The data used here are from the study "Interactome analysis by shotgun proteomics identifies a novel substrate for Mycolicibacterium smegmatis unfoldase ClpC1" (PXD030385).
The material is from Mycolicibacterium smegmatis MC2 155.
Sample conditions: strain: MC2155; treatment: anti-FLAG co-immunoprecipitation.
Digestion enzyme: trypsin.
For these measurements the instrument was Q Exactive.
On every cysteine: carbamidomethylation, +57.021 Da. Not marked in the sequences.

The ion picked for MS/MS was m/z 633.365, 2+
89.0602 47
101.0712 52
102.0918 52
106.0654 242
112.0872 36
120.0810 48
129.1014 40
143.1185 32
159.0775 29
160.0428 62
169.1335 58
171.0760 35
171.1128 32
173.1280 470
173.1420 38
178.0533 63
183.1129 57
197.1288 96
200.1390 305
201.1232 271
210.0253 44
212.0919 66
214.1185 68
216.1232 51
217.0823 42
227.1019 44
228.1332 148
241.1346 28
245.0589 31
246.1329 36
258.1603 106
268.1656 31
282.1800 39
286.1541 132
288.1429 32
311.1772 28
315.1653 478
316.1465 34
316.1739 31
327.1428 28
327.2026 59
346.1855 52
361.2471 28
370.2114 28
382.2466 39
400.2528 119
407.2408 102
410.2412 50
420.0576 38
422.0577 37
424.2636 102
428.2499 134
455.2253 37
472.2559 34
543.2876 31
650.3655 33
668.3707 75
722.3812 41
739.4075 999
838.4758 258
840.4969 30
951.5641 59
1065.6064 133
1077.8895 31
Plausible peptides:
1. TVNIVPVARPEA (0.99)
PTMs: none
Formula: C56H96N16O17
Theoretical neutral mass: 1264.7139 Da
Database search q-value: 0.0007
Source protein: Large ribosomal subunit protein bL27 (rpmA, A0R150)
Protein's organism: Mycolicibacterium smegmatis
Precursor neutral mass: 1264.715 Da
Fragment ions: Imm-R-NH3 at 112.0872 | internal-VA-CO at 143.1185 | internal-VP-CO at 169.1335 | internal-VA at 171.1128 | a2 at 173.1280 | b2-H2O at 183.1129 | internal-VP at 197.1288 | internal-NI-CO at 200.1390 | b2 at 201.1232 | internal-VN at 214.1185 | internal-PE at 227.1019 | internal-NI at 228.1332 | internal-PVA at 268.1656 | b3 at 315.1653 | y3 at 316.1465 | internal-VNI at 327.2026 | y7++ at 370.2114 | a4 at 400.2528 | b4-H2O at 410.2412 | internal-PVAR at 424.2636 | b4 at 428.2499 | y4-NH3 at 455.2253 | y4 at 472.2559 | y5 at 543.2876 | internal-PVARPE at 650.3655 | y7-NH3 at 722.3812 | y7 at 739.4075 | y8 at 838.4758 | y9 at 951.5641 | y10 at 1065.6064